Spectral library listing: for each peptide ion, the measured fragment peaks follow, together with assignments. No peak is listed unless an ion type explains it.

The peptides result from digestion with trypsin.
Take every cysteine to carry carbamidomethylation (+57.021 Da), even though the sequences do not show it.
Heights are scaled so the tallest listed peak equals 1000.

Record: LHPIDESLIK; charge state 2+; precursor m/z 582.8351
84.044  137 "Imm-E-H2O"
84.081  178 "Imm-K-NH3"
86.096  577 "Imm-L/I"
88.039  26 "Imm-D"
102.055  77 "Imm-E"
110.071  464 "Imm-H"
129.102  214 "y1-H2O"
130.086  142 "y1-NH3"
147.113  200 "y1"
173.128  78 "int SL-CO"
183.149  77 "int PI-CO"
199.071  29 "int ES-H2O"
201.123  59 "int SL"
211.143  19 "int PI"
217.081  22 "int ES"
223.156  293 "a2"
251.150  1000 "b2"
260.197  28 "y2"
326.171  74 "int PID"
445.191  16 "int IDES"
455.214  59 "int PIDE"
460.312  65 "y4"
542.247  34 "int PIDES"
589.352  30 "y5"
655.328  95 "int PIDESL"
704.383  18 "y6"
792.386  22 "b7"
817.464  29 "y7"
914.518  486 "y8"
Probability: 0.99

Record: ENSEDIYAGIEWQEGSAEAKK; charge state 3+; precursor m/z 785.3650
171.113  113 "int GI"
199.071  606 "int SE-H2O"
200.139  137 "int AK"
201.123  230 "int DI-CO"
207.112  153 "int YA-CO"
216.097  150 "a2"
217.082  323 "int SE"
226.082  716 "b2-H2O"
227.066  186 "b2-NH3"
229.118  146 "int DI"
235.107  181 "int YA"
244.093  352 "b2"
245.076  141 "int ED"
249.161  137 "int IY-CO"
275.208  211 "y2"
277.154  125 "int IY"
292.129  427 "int YAG"
313.114  564 "b3-H2O"
332.108  670 "int SED"
346.244  310 "y3"
371.193  152 "int AGIE"
392.181  159 "int DIY"
405.213  104 "int IYAG"
442.156  125 "b4-H2O"
445.193  125 "int SEDI"
475.287  168 "y4"
546.331  135 "y5"
557.185  524 "b5-H2O"
633.355  139 "y6"
670.267  138 "b6-H2O"
690.379  731 "y7"
801.407  142 "y8-H2O"
819.422  767 "y8"
929.466  124 "y9-H2O"
930.453  409 "y9-NH3"
947.479  639 "y9"
1133.558  927 "y10"
1244.584  163 "y11-H2O"
1262.602  1000 "y11"
1375.677  113 "y12"
1432.705  587 "y13"
1503.741  312 "y14"
1666.812  108 "y15"
Probability: 0.99

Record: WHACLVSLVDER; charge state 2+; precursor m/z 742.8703
110.071  380 "Imm-H"
159.092  174 "Imm-W"
175.119  214 "y1"
181.109  31 "int HA-CO"
209.104  114 "int HA"
296.151  94 "a2"
304.161  735 "y2"
324.145  1000 "b2"
395.181  261 "b3"
668.295  28 "b5"
718.376  159 "y6"
767.362  35 "b6"
817.438  151 "y7"
930.521  114 "y8"
1090.556  299 "y9"
1161.593  692 "y10"
Probability: 0.99